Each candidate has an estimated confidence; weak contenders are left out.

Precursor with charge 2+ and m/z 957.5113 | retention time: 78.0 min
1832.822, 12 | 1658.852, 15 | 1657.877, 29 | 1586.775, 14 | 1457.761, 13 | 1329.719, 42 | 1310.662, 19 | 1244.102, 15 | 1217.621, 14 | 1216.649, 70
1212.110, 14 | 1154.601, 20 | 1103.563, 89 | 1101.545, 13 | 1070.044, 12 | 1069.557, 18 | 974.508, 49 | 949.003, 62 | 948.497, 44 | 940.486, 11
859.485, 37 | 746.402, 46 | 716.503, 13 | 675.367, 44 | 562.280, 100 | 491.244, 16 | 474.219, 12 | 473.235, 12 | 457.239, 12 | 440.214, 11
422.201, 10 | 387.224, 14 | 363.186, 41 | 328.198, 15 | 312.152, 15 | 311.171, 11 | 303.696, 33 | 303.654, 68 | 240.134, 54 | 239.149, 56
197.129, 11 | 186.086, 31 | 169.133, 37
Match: QKAEQLLEDLAIAQSEK
ID confidence: confident, 99%
Calculated mass: 1913.0106 Da
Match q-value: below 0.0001
Taxon: Streptococcus mutans
Precursor neutral mass: 1913.008 Da
Assignments:
1832.822, 12 <unknown> | 1658.852, 15 <unknown> | 1657.877, 29 <y15> | 1586.775, 14 <unknown> | 1457.761, 13 <y13> | 1329.719, 42 <y12> | 1310.662, 19 <unknown> | 1244.102, 15 <unknown> | 1217.621, 14 <unknown> | 1216.649, 70 <y11>
1212.110, 14 <unknown> | 1154.601, 20 <unknown> | 1103.563, 89 <y10> | 1101.545, 13 <unknown> | 1070.044, 12 <unknown> | 1069.557, 18 <unknown> | 974.508, 49 <y9> | 949.003, 62 <precursor-NH3(2+)> | 948.497, 44 <precursor-H2O(2+)> | 940.486, 11 <unknown>
859.485, 37 <y8> | 746.402, 46 <y7> | 716.503, 13 <unknown> | 675.367, 44 <y6> | 562.280, 100 <y5> | 491.244, 16 <y4> | 474.219, 12 <y4-NH3> | 473.235, 12 <y4-H2O> | 457.239, 12 <b4> | 440.214, 11 <b4-NH3>
422.201, 10 <unknown> | 387.224, 14 <unknown> | 363.186, 41 <y3> | 328.198, 15 <b3> | 312.152, 15 <unknown> | 311.171, 11 <b3-NH3> | 303.696, 33 <unknown> | 303.654, 68 <unknown> | 240.134, 54 <b2-NH3> | 239.149, 56 <b2-H2O>
197.129, 11 <unknown> | 186.086, 31 <unknown> | 169.133, 37 <unknown>

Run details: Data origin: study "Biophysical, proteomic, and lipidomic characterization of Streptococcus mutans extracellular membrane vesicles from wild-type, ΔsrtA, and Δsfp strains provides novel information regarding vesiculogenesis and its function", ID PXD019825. The sample comes from Streptococcus mutans serotype C. Experimental condition: material: cytoplasmic membrane; medium: Terleckyj defined medium; genotype: wild type. Digestion protease: trypsin. Acquisition was done on Q Exactive HF.